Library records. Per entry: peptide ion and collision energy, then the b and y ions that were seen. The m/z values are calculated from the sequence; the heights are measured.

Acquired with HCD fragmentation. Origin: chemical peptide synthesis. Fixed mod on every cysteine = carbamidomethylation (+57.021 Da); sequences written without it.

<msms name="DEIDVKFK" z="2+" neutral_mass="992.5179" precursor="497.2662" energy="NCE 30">
<mz_array>147.113 245.077 294.181 358.161 375.231 422.276 439.753 473.188 521.345 572.256 636.372 749.456 847.420</mz_array>
<intensity_array>150 1000 180 70 240 200 70 110 340 20 990 870 40</intensity_array>
<ann>"y1" "b2" "y2" "b3" "y6++" "y3" "y7++" "b4" "y4" "b5" "y5" "y6" "b7"</ann>
</msms>

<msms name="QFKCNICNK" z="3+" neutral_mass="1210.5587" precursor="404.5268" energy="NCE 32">
<mz_array>147.113 261.156 267.639 404.229 421.186 468.723 534.270 542.257 564.260 648.313 678.303 808.344</mz_array>
<intensity_array>310 370 20 130 1000 60 190 40 40 70 20 90</intensity_array>
<ann>"y1" "y2" "y4++" "b3" "y3" "y7++" "y4" "y8++" "b4" "y5" "b5" "y6"</ann>
</msms>

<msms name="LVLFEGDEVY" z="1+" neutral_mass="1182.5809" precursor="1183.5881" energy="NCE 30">
<mz_array>182.081 213.160 281.150 326.244 473.312 602.355 659.376 711.283 774.403 903.446</mz_array>
<intensity_array>40 1000 50 840 170 130 30 30 210 260</intensity_array>
<ann>"y1" "b2" "y2" "b3" "b4" "b5" "b6" "y6" "b7" "b8"</ann>
</msms>

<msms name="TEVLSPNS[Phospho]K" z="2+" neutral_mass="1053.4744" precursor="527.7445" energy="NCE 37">
<mz_array>147.113 231.098 330.166 525.207 612.239 627.335 725.323</mz_array>
<intensity_array>350 1000 200 260 150 190 90</intensity_array>
<ann>"y1" "b2" "b3" "y4" "y5" "b6" "y6"</ann>
</msms>

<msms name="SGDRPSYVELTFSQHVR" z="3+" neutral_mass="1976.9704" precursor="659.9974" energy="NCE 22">
<mz_array>496.228 626.337 773.405 874.453</mz_array>
<intensity_array>1000 1000 1000 1000</intensity_array>
<ann>"b9++" "y5" "y6" "y7"</ann>
</msms>

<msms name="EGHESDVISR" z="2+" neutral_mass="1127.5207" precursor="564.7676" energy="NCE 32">
<mz_array>175.119 262.151 324.130 375.235 453.173 471.736 474.303 500.246 540.205 589.330 655.232 676.362 754.300 805.405 867.384 942.464 999.485</mz_array>
<intensity_array>100 110 340 100 130 1000 280 250 20 150 50 770 50 790 20 30 10</intensity_array>
<ann>"y1" "y2" "b3" "y3" "b4" "y8++" "y4" "y9++" "b5" "y5" "b6" "y6" "b7" "y7" "b8" "y8" "y9"</ann>
</msms>

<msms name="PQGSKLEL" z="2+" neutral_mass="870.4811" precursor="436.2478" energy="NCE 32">
<mz_array>132.102 226.119 261.145 283.140 306.179 370.172 370.701 374.229 498.267 502.324 589.356 611.351 646.377 740.394 774.436</mz_array>
<intensity_array>527 1000 108 203 108 324 324 54 514 203 81 176 743 216 311</intensity_array>
<ann>"y1" "b2" "y2" "b3" "b6++" "b4" "b7++" "y3" "b5" "y4" "y5" "b6" "y6" "b7" "y7"</ann>
</msms>

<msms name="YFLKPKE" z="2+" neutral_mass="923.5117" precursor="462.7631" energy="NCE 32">
<mz_array>148.060 276.155 307.697 311.139 373.208 381.231 424.223 501.303 614.387 761.456</mz_array>
<intensity_array>120 100 20 220 1000 90 20 240 390 250</intensity_array>
<ann>"y1" "y2" "y5++" "b2" "y3" "y6++" "b3" "y4" "y5" "y6"</ann>
</msms>

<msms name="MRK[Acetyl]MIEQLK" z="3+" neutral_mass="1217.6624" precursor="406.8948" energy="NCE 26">
<mz_array>147.113 229.631 260.197 288.149 295.151 315.695 351.693 388.255 458.254 517.298 544.318 589.295 630.382 702.379 761.423 959.480</mz_array>
<intensity_array>280 560 320 130 90 30 30 140 1000 990 370 890 670 100 40 30</intensity_array>
<ann>"y1" "b3++" "y2" "b2" "b4++" "y5++" "b5++" "y3" "b3" "y4" "y8++" "b4" "y5" "b5" "y6" "b7"</ann>
</msms>

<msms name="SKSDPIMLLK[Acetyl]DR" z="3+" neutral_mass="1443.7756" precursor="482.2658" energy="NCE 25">
<mz_array>175.119 216.134 230.629 258.127 287.171 290.146 314.669 343.713 380.189 409.234 418.193 436.731 460.251 514.302 515.246 573.336 628.330 686.420 759.371 817.460 872.455</mz_array>
<intensity_array>50 30 20 40 140 140 50 190 130 160 130 100 680 30 420 1000 770 820 570 640 230</intensity_array>
<ann>"y1" "b2" "y3++" "b5++" "y4++" "y2" "b6++" "y5++" "b7++" "y6++" "b4" "b8++" "y3" "y8++" "b5" "y4" "b6" "y5" "b7" "y6" "b8"</ann>
</msms>